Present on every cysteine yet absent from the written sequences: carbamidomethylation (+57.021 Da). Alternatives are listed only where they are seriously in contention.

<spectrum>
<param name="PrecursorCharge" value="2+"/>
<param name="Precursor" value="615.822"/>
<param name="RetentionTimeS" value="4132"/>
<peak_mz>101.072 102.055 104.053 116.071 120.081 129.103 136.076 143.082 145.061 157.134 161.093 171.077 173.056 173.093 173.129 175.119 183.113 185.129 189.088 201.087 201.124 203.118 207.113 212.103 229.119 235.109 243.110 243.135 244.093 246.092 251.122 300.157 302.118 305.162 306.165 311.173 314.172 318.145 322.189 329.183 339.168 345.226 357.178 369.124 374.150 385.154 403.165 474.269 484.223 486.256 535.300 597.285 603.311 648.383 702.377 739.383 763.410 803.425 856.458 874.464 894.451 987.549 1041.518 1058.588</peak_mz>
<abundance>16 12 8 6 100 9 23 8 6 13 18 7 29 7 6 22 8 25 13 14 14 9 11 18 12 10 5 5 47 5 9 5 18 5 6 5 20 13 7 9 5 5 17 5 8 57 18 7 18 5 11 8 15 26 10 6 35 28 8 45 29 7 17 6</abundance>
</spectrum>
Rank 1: (carb)-EAIATVEELGR - high
Elemental formula: C51H87N15O20
Calculated mass: 1229.6252 Da
Bond coverage: 9 of 10
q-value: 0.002
Precursor neutral mass: 1229.629 Da
Residues the ladder does not order: L9-G10
Fragment ions: 244.093 b2; 874.464 y8; 173.056 b1; 803.425 y7; 175.119 y1; 357.178 b3; 603.311 y5; 102.055 immonium E; 702.377 y6; 329.183 a3; 856.458 y8-H2O; 987.549 y9; 474.269 y4; 1058.588 y10; 145.061 a1; 300.157 int. ELG; 339.168 b3-H2O; 345.226 y3

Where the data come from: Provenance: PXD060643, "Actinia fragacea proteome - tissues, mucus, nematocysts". The sample originates from Actinia fragacea. Sample conditions: extract: SDT buffer protein extract, trypsin digest. Proteins were proteolysed with trypsin. The measurements used Q Exactive HF as the mass spectrometer and HCD for fragmentation.